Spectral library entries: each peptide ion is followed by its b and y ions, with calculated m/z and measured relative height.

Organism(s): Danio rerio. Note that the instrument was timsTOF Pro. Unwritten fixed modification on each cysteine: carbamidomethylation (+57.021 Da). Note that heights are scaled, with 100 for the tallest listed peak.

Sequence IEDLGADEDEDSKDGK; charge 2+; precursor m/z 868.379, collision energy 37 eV
243.134 56 b2
319.161 50 y3
358.161 100 b3
447.256 43 y4
471.245 46 b4
528.266 9 b5
534.288 38 y5
599.304 10 b6
649.315 49 y6
714.330 22 b7
778.358 25 y7
843.373 23 b8
893.385 32 y8
958.400 29 b9
1022.427 69 y9
1087.443 47 b10
1137.454 18 y10
1202.469 9 b11
1208.491 24 y11
1265.513 40 y12
1493.624 24 y14

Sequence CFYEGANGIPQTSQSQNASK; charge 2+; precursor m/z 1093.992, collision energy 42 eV
234.145 49 y2
305.182 61 y3
308.106 44 b2
419.225 48 y4
471.170 71 b3
547.283 11 y5
600.212 46 b4
634.315 100 y6
657.234 54 b5
728.271 37 b6
762.374 30 y7
842.314 57 b7
849.406 14 y8
899.335 39 b8
950.454 15 y9
1012.419 24 b9
1078.512 27 y10
1175.565 32 y11
1237.531 29 b11
1345.671 11 y13
1587.772 23 y16

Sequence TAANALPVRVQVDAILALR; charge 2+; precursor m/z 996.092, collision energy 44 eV
358.172 32 b4
359.240 96 y3
429.209 39 b5
542.293 42 b6
585.408 22 y5
656.445 100 y6
771.472 9 y7
998.599 41 y9
1097.668 22 y10

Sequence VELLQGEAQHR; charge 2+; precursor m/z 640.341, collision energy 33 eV
229.118 42 b2
312.178 21 y2
342.202 100 b3
440.236 59 y3
455.286 9 b4
511.274 56 y4
583.345 13 b5
640.316 56 y5
640.366 56 b6
697.338 72 y6
769.409 6 b7
825.396 49 y7
938.480 25 y8
968.505 11 b9
1051.564 11 y9
1180.607 27 y10

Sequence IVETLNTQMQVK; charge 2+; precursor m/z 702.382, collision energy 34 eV
213.160 100 b2
246.181 66 y2
342.202 59 b3
374.240 30 y3
443.250 57 b4
505.280 51 y4
556.334 33 b5
633.339 44 y5
734.387 28 y6
771.425 12 b7
848.429 56 y7
899.483 10 b8
961.514 12 y8
1062.561 24 y9
1191.604 38 y10

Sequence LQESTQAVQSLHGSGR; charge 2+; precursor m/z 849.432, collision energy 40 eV
242.150 19 b2
319.172 41 y3
371.193 13 b3
376.194 100 y4
513.253 51 y5
559.272 42 b5
626.337 46 y6
687.331 23 b6
713.369 53 y7
758.368 43 b7
841.427 78 y8
857.436 19 b8
940.496 38 y9
985.495 24 b9
1011.533 53 y10
1139.592 24 y11
1185.611 33 b11
1240.639 9 y12
1322.670 10 b12
1327.671 25 y13
1379.691 8 b13
1456.714 47 y14

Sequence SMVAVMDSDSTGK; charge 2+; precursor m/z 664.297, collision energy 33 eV
219.080 77 b2
305.182 27 y3
318.148 61 b3
389.185 51 b4
392.214 44 y4
488.254 25 b5
507.241 25 y5
594.273 33 y6
619.294 22 b6
709.300 35 y7
840.340 100 y8
939.409 42 y9
1010.446 32 y10
1109.514 18 y11

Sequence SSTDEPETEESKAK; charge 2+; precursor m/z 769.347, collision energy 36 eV
346.245 40 y3
391.146 100 b4
433.277 44 y4
520.189 40 b5
562.320 27 y5
617.241 15 b6
691.362 23 y6
746.284 10 b7
792.410 48 y7
847.332 40 b8
921.452 49 y8
1018.505 59 y9
1105.417 10 b10
1147.548 12 y10
1262.575 25 y11

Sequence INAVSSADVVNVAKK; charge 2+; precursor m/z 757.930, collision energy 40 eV
228.134 38 b2
275.208 14 y2
299.171 100 b3
346.245 30 y3
398.240 34 b4
445.313 15 y4
485.272 14 b5
559.356 6 y5
572.304 12 b6
658.425 8 y6
757.493 4 y7
758.368 6 b8
857.436 3 b9
872.520 14 y8
943.557 7 y9
956.505 3 b10
1030.589 9 y10
1117.621 13 y11
1216.690 8 y12
1287.727 6 y13
1401.770 3 y14

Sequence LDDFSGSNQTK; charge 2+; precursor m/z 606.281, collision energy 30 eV
229.118 14 b2
248.160 27 y2
344.145 50 b3
376.219 12 y3
490.262 23 y4
491.214 23 b4
577.294 20 y5
578.246 13 b5
634.315 100 y6
635.267 23 b6
721.348 94 y7
722.299 13 b7
868.416 28 y8
964.401 21 b9
983.443 59 y9
1065.448 9 b10
1098.470 30 y10

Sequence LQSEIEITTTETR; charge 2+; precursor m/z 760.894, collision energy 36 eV
242.150 83 b2
276.167 74 y2
329.182 16 b3
405.209 73 y3
458.225 70 b4
506.257 41 y4
571.309 49 b5
607.305 80 y5
700.351 76 b6
708.352 43 y6
813.435 30 b7
821.436 64 y7
914.483 17 b8
950.479 100 y8
1015.531 16 b9
1063.563 60 y9
1279.638 71 y11
1346.669 61 b12